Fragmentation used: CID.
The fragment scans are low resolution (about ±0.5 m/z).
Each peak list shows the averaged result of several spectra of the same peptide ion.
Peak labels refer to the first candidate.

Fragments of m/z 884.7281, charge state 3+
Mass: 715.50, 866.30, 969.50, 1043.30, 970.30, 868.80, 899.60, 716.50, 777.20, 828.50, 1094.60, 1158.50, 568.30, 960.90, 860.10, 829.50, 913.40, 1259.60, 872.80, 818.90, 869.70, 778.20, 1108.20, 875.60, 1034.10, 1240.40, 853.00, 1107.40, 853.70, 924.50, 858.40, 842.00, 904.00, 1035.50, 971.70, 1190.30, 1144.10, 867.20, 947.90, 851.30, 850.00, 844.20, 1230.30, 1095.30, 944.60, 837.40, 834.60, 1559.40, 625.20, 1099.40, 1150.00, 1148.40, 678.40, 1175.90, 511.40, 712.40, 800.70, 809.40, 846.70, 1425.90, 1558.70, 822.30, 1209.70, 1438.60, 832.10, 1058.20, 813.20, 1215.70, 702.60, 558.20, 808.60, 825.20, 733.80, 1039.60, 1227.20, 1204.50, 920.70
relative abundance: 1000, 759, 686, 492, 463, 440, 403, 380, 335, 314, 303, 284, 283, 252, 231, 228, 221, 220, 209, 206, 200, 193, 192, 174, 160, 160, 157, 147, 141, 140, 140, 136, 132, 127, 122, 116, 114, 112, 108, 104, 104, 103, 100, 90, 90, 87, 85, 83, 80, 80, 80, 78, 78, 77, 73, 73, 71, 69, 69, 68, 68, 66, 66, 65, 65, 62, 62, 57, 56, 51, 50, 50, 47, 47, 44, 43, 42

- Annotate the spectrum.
  y4 at 568.30 | y5 at 715.50 | y6 at 828.50 | y7 at 899.60 | y13 at 1558.70 | b6 at 625.20 | b10 at 1094.60 | b11 at 1209.70 | b13 at 1438.60 | b14++ at 777.20 | b15++ at 842.00 | b18++ at 969.50 | b19++ at 1043.30 | b20++ at 1107.40 | b21++ at 1158.50 | b17-H2O++ at 904.00 | b19-H2O++ at 1034.10 | y9 or b20-NH3++ at 1099.40 | y5 iso1 at 716.50

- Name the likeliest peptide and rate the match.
  1. GLDDSHEQLVDNDDEAAIFETYR [almost certain, 99%]

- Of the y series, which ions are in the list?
  y4, y5, y6, y7 and y13.

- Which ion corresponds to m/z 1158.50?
  Peak m/z 1158.50 -> b21++: the first 21 residues (GLDDSHEQLVDNDDEAAIFET), charge 2+.

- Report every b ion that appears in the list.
  b6, b10, b11, b13, b14, b15, b18, b19, b20 and b21.

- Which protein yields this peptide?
  Meiotically up-regulated gene 190 protein (mug190, Q9USG8), residues 958 to 980.